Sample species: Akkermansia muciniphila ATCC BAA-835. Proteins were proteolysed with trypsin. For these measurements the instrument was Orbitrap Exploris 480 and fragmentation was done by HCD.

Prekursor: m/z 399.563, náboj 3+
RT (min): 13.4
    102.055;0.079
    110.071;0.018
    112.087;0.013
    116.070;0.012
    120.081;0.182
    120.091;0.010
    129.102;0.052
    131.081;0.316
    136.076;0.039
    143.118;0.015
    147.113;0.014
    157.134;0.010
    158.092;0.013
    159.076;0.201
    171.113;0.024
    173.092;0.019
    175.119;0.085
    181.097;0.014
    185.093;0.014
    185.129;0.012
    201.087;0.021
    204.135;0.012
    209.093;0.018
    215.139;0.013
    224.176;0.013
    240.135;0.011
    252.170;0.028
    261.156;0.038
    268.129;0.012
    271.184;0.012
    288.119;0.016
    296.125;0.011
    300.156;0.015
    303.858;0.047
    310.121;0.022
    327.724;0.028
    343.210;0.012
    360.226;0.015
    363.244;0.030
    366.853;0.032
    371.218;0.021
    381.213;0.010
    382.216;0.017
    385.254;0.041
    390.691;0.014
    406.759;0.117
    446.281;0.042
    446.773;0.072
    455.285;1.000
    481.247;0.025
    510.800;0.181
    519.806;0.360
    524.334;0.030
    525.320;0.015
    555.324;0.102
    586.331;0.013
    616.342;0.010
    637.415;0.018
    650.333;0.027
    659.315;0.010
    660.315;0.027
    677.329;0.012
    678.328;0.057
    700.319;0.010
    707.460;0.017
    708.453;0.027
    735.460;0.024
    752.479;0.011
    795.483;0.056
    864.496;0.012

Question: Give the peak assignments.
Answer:
y1 175.119
y3 385.254
y4²⁺ 271.184
y5²⁺ 327.724
y6²⁺ 363.244
y7²⁺ 406.759
y8²⁺ 455.285
y8³⁺ 303.858
y9²⁺ 519.806
y10²⁺ 555.324
b2 159.076
b3 288.119
y1-NH3 158.092
y4-NH3 524.334
y5-NH3 637.415
y6-NH3 708.453
y7-NH3 795.483
y8-H2O²⁺ 446.281
y8-NH3²⁺ 446.773
y9-H2O²⁺ 510.800
a2 131.081
internal AI-CO 157.134
internal AE-CO 173.092
internal PS 185.093
internal AI 185.129
internal AE 201.087
Imm-E 102.055
Imm-R-NH3 112.087

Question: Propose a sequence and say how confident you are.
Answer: SAEPSAIRPIR, 0.99